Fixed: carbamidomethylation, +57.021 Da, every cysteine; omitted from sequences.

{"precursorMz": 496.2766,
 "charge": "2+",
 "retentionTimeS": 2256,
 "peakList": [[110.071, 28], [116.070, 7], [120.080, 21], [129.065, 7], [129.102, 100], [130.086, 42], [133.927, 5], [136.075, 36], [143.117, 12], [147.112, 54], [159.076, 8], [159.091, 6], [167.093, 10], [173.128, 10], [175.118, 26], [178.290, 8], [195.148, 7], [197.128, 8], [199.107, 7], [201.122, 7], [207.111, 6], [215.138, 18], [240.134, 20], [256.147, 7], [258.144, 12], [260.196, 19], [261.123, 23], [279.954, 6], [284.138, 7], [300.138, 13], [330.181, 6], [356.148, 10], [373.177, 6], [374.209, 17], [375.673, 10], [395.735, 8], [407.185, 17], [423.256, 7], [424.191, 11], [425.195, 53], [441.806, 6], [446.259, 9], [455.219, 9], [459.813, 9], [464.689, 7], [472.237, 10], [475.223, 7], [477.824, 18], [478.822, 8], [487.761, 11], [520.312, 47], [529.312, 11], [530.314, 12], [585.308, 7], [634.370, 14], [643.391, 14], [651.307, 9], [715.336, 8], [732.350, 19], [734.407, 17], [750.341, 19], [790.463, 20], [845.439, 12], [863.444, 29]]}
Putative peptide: KEDVPYIK [99%]
Mods: none
Chemical formula: C46H74N10O14
Bonds covered: 7 of 7
Stretches of unproven order: none
Explained peaks: 129.102 = y1-H2O, 147.112 = y1, 520.312 = y4, 130.086 = y1-NH3, 136.075 = imm. Y, 863.444 = y7, 240.134 = b2-H2O, 260.196 = y2, 732.350 = b6, 374.209 = int(PYI), 734.407 = y6, 258.144 = b2, 845.439 = b7, 487.761 = precursor-NH3²⁺, 472.237 = b4, 356.148 = b3-NH3, 455.219 = b4-NH3, 715.336 = b6-NH3, 423.256 = y3, 373.177 = b3

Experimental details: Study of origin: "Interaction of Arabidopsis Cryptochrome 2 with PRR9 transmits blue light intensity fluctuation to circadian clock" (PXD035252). Derived from Arabidopsis thaliana. Two-week-old PRR9:PRR9-GFP seedlings, 5 h blue light; GFP-Trap immunoprecipitation, on-bead trypsin digestion; 20 cm EASY-Spray C18 nanoLC, 75 min gradient; Orbitrap Fusion Lumos DDA with HCD; Proteome Discoverer 2.4 with phosphorylation as variable modification. Conditions of this sample: genotype: PRR9:PRR9-GFP transgenic; material: seedlings; treatment: blue light 40 µmol m-2 s-1; time: 5 h blue light from ZT0 (ZT5); medium: MS medium with 3% sucrose; extract: GFP-Trap immunoprecipitation of PRR9-GFP, on-bead trypsin digest. Protease for the digest: trypsin. Spectra were acquired by HCD fragmentation; the instrument was Orbitrap Fusion Lumos.